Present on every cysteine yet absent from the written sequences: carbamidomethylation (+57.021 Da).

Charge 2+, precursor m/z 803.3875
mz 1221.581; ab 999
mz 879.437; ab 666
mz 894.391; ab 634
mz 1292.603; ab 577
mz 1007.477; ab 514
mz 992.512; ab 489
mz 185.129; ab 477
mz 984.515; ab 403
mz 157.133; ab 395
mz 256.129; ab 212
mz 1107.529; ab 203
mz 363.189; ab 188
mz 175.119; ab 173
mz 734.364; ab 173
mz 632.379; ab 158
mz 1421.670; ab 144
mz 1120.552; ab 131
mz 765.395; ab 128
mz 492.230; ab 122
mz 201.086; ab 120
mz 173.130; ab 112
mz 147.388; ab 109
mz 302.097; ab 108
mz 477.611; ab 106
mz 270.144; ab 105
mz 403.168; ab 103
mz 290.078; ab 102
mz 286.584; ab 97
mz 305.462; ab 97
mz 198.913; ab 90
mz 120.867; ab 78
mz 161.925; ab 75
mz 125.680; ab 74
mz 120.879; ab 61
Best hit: LAEGDLLCEIETDK
Estimated probability: 99%
Chemical formula: C67H112N16O27S; Calculated monoisotopic mass: 1604.7604 Da; Precursor mass error: +0.1 ppm; Explained intensity: 45%; Cleavages seen: 8 of 13; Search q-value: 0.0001; Protein match: dihydrolipoyllysine-residue acetyltransferase (LOC113507738, A0A7E5X265); Location: 97-110; Species: Trichoplusia ni; Neutral mass: 1604.760 Da; Order not fixed by the main ion series: L1-A2, G4-D5, E9-I10, T12-K14
Peak identities: 157.133 = a2; 185.129 = b2; 201.086 = int AE; 302.097 = int EGD; 363.189 = y3; 403.168 = int LCE; 492.230 = y4; 734.364 = y6; 894.391 = y7; 1007.477 = y8; 1120.552 = y9; 1292.603 = y11; 1421.670 = y12

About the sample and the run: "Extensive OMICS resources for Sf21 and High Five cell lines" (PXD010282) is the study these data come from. Species in the dataset: Spodoptera frugiperda and Trichoplusia ni. Experimental condition: strain: High Five; material: cells; extract: tryptic peptides, high pH reversed-phase prefractionated; method: MaxQuant Andromeda peak list, HCD FTMS. Enzyme used for proteolysis: trypsin. Note that fragments of known charge are reported as if singly charged.